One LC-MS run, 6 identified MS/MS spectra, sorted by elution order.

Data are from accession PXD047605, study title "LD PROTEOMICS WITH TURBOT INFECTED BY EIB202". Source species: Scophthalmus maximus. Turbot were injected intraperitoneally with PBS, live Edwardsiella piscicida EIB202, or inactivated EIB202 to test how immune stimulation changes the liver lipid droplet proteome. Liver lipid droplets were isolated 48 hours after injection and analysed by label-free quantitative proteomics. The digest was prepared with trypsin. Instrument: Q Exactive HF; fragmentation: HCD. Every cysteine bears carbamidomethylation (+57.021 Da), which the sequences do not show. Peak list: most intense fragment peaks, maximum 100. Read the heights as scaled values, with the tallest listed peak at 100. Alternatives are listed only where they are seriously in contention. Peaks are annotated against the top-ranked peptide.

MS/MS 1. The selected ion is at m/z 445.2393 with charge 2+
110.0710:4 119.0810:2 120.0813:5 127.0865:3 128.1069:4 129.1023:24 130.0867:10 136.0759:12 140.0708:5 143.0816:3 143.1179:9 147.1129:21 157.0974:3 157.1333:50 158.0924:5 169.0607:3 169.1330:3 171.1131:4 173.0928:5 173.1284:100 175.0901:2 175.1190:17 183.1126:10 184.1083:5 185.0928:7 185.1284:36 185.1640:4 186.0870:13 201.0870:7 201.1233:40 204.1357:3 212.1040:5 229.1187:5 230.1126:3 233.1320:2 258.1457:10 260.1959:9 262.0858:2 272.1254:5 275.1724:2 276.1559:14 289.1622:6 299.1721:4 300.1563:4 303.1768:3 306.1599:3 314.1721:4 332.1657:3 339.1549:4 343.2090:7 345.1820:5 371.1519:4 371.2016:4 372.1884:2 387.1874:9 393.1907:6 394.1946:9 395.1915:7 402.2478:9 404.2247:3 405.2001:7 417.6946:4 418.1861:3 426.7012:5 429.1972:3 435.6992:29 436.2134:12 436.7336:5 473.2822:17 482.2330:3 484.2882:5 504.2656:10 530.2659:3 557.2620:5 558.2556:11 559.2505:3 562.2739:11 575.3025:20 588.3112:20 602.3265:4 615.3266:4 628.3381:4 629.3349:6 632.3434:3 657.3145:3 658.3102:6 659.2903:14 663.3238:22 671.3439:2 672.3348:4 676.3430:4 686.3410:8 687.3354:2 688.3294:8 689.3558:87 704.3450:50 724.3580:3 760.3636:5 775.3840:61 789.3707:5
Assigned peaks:
  147.1129 y1 +K
  276.1559 y2 +E
  405.2001 y3 +E
  504.2656 y4 +V
  575.3025 y5 +A
  704.3450 y6 +E
  775.3840 y7 +A
  185.1284 b2 +IA
  314.1721 b3 +E
  129.1023 y1-H2O
  130.0867 y1-NH3
  258.1457 y2-H2O
  387.1874 y3-H2O
  686.3410 y6-H2O
  724.3580 b7-H2O
  157.1333 a2
  272.1254 internal AEA
  300.1563 internal EAV
  429.1972 internal EAVE
Candidate: IAEAVEEK as its M+1 isotope
ID confidence: almost certain

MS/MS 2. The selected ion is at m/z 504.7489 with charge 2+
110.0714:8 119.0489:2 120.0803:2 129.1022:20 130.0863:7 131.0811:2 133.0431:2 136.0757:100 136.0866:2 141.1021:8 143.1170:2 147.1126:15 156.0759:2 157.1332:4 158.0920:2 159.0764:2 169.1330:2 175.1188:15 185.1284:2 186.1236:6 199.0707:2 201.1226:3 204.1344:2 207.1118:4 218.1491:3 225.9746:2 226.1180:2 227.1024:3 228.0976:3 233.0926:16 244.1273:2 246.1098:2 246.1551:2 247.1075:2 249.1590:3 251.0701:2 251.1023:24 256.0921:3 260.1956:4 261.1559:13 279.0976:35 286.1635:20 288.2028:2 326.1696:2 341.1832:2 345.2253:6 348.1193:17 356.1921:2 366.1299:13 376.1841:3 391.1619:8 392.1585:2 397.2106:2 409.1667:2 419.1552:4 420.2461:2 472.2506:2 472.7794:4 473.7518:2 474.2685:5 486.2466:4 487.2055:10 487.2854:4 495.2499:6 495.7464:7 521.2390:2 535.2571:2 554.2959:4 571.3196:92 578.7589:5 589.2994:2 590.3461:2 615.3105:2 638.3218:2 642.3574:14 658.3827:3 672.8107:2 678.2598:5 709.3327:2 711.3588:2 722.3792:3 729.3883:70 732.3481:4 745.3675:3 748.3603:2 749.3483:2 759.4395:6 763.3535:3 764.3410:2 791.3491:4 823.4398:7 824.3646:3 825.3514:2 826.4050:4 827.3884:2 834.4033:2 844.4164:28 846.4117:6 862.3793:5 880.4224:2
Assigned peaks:
  175.1188 y1 +R
  246.1551 y2 +A
  345.2253 y3 +V
  474.2685 y4 +E
  571.3196 y5 +P
  286.1635 y5++
  642.3574 y6 +A
  729.3883 y7 +S
  844.4164 y8 +D
  279.0976 b2 +YD
  366.1299 b3 +S
  158.0920 y1-NH3
  554.2959 y5-NH3
  356.1921 y7-H2O++
  826.4050 y8-H2O
  827.3884 y8-NH3
  348.1193 b3-H2O
  419.1552 b4-H2O
  251.1023 a2
  131.0811 internal SA-CO
  159.0764 internal SA
  227.1024 internal PE
  326.1696 internal PEV
  397.2106 internal APEV
  136.0757 imm Y
Candidate: YDSAPEVAR as its M+1 isotope
ID confidence: highly likely

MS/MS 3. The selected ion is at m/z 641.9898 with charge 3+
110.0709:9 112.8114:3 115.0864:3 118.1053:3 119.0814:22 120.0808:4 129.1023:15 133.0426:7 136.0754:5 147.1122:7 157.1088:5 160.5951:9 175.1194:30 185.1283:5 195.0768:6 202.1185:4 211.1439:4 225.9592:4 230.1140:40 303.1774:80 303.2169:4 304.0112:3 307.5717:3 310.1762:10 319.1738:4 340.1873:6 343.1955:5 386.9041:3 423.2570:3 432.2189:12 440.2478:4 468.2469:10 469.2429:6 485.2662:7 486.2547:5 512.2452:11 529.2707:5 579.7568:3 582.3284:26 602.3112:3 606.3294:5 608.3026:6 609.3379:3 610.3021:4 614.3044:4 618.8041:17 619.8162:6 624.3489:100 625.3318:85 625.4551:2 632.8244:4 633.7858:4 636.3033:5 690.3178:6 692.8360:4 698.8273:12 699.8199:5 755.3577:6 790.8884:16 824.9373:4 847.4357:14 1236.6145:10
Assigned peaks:
  147.1122 y1 +K
  310.1762 y2 +Y
  423.2570 y3 +I
  1236.6145 y10
  618.8041 y10++
  698.8273 y11++ +C
  755.3577 y12++ +L
  790.8884 y13++ +A
  847.4357 y14++ +I
  230.1140 b2 +TQ
  343.1955 b3 +I
  129.1023 y1-H2O
  610.3021 y10-NH3++
  690.3178 y11-NH3++
  202.1185 a2
  110.0709 imm H
  133.0426 imm C(cam)
  136.0754 imm Y
Candidate: TQIALCPNNHDVHIYK as its M+1 isotope
ID confidence: almost certain

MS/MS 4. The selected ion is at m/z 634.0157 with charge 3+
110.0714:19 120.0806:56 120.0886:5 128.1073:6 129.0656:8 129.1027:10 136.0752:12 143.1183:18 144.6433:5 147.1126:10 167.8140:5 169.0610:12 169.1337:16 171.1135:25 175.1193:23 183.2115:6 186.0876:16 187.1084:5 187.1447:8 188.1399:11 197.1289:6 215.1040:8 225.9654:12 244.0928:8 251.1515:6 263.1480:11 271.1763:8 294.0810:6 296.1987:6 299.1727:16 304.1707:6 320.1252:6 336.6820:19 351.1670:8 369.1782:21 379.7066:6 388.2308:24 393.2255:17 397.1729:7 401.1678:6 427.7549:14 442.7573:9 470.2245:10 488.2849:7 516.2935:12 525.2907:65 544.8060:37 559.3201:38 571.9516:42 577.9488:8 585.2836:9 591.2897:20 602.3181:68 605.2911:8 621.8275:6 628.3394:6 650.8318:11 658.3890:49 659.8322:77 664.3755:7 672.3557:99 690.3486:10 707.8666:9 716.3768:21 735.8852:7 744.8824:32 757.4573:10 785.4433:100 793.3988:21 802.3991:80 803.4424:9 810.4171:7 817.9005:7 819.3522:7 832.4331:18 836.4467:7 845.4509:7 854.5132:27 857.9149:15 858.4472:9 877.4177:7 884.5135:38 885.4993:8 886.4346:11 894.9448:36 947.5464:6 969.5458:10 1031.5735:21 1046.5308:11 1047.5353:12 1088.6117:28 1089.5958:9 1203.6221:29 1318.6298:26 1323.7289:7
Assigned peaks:
  175.1193 y1 +R
  488.2849 y4 +EIA
  559.3201 y5 +A
  658.3890 y6 +V
  757.4573 y7 +V
  854.5132 y8 +P
  427.7549 y8++
  969.5458 y9 +D
  215.1040 b2 +VD
  690.3486 b6
  803.4424 b7 +L
  1046.5308 b9 +QD
  621.8275 b11++ +PV
  672.3557 b6-H2O
  336.6820 b6-H2O++
  785.4433 b7-H2O
  393.2255 b7-H2O++
  187.1084 a2
  628.3394 prec-NH3+++
  296.1987 internal PVV
  110.0714 imm H
  1047.5353 b9 13C
Candidate: VDPHQLLQDPVVAEIAR
ID confidence: almost certain

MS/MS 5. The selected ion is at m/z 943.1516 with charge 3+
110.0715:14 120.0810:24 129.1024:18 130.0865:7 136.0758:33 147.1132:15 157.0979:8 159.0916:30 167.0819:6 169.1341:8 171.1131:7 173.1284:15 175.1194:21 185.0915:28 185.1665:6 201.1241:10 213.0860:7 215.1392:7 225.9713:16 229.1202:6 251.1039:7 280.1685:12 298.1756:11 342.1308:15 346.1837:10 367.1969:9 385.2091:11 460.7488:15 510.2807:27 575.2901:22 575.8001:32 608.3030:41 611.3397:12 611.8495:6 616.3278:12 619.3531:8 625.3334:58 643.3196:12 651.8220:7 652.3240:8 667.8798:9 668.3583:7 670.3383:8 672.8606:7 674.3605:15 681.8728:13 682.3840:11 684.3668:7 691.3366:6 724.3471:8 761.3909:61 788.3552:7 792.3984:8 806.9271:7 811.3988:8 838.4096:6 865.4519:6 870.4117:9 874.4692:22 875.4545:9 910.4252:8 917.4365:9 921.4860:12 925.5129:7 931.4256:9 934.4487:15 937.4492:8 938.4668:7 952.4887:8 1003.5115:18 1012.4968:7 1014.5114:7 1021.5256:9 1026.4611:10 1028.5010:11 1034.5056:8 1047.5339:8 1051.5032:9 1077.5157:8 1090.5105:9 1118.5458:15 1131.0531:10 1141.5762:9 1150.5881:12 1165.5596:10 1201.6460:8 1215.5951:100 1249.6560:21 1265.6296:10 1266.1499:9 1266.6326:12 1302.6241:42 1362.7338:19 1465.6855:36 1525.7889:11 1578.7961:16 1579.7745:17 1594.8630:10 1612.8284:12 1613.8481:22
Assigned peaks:
  175.1194 y1 +R
  346.1837 y3 +GN
  575.2901 y5 +TQ
  674.3605 y6 +V
  761.3909 y7 +S
  874.4692 y8 +I
  1003.5115 y9 +E
  1118.5458 y10 +D
  1215.5951 y11 +P
  608.3030 y11++
  1302.6241 y12 +S
  651.8220 y12++
  1465.6855 y13 +Y
  1578.7961 y14 +I
  1165.5596 y21++
  1265.6296 y23++ +SL
  185.0915 b2 +PS
  298.1756 b3 +I
  385.2091 b4 +S
  460.7488 b9++
  510.2807 b10++ +V
  1150.5881 b11 +M
  575.8001 b11++
  1249.6560 b12 +V
  625.3334 b12++
  1362.7338 b13 +I
  681.8728 b13++
  1525.7889 b14 +Y
  1612.8284 b15 +S
  806.9271 b15++
  724.3471 y13-H2O++
  1014.5114 y18-NH3++
  167.0819 b2-H2O
  280.1685 b3-H2O
  367.1969 b4-H2O
  668.3583 b7-H2O
  616.3278 b12-H2O++
  672.8606 b13-H2O++
  157.0979 a2
  173.1284 internal SI-CO
  201.1241 internal SI
  213.0860 internal PD
  215.1392 internal LT
  251.1039 internal YS
  342.1308 internal PDE
  110.0715 imm H
  136.0758 imm Y
  652.3240 y12++ 13C
Candidate: PSISLTSPHVMVIYSPDEISVTQGNR
ID confidence: almost certain

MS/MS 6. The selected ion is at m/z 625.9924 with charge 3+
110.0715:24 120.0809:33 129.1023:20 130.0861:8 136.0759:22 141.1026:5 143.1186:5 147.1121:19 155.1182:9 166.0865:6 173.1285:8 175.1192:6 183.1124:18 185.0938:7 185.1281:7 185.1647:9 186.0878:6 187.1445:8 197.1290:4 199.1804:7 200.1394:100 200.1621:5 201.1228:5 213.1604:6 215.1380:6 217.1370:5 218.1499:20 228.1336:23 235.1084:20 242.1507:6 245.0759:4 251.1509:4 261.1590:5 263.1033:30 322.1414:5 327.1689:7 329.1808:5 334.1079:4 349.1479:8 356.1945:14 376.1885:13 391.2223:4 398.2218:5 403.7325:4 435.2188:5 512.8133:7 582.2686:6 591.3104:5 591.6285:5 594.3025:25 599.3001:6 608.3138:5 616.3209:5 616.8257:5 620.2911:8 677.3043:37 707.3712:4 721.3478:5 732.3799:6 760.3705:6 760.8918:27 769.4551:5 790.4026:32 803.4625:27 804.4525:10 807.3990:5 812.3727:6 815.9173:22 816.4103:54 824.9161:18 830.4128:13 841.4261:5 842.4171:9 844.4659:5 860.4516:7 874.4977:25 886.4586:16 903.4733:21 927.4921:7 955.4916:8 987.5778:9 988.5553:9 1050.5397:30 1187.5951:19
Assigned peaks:
  147.1121 y1 +K
  218.1499 y2 +A
  620.2911 y6
  677.3043 y7 +G
  790.4026 y8 +L
  903.4733 y9 +L
  1050.5397 y10 +F
  1187.5951 y11 +H
  594.3025 y11++
  732.3799 y13++ +YI
  760.8918 y14++ +G
  824.9161 y15++ +Q
  228.1336 b2 +NL
  356.1945 b3 +Q
  129.1023 y1-H2O
  130.0861 y1-NH3
  201.1228 y2-NH3
  329.1808 y3-H2O
  886.4586 y9-NH3
  815.9173 y15-H2O++
  816.4103 y15-NH3++
  955.4916 b8-H2O
  200.1394 a2
  186.0878 internal QG
  242.1507 internal LQ
  245.0759 internal DE
  251.1509 internal IH
  261.1590 internal FL
  349.1479 internal QGY
  110.0715 imm H
  120.0809 imm F
  136.0759 imm Y
Candidate: NLQGYIHFLLGSADEAK
ID confidence: almost certain